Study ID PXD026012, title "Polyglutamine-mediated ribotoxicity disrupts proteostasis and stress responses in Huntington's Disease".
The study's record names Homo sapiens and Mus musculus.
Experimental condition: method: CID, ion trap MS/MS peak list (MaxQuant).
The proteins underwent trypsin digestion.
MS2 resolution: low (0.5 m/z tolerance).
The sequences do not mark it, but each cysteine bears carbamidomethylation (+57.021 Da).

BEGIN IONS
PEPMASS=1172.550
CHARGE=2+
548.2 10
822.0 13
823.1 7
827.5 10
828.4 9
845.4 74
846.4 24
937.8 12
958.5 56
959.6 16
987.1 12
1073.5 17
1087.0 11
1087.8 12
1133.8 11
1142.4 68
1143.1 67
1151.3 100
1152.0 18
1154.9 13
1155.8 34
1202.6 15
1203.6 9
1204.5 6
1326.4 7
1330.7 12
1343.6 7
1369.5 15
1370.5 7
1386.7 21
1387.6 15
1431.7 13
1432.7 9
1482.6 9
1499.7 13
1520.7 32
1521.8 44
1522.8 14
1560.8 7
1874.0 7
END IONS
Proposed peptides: {"[+43.0058]-QAEVANQETKEDLPAENGETK": "80%"}
Neutral mass: 2343.085 Da
Assigned peaks: y8+ at 845.4, b10+ at 1142.4, y9+ at 958.5, y8+ M+1 at 846.4, b12+ at 1386.7, y10+ at 1073.5, y9+ M+1 at 959.6, y11+ at 1202.6, b12-NH3+ at 1369.5, b12+ M+1 at 1387.6, b13+ at 1499.7, y13+ at 1431.7, y12+ at 1330.7, y18++ at 987.1, y17++ at 937.8, y20++ at 1087.0, y5+ at 548.2, y13+ M+1 at 1432.7, y11+ M+1 at 1203.6, b13-NH3+ at 1482.6, b12-NH3+ M+1 at 1370.5, y14+ at 1560.8, y17+ at 1874.0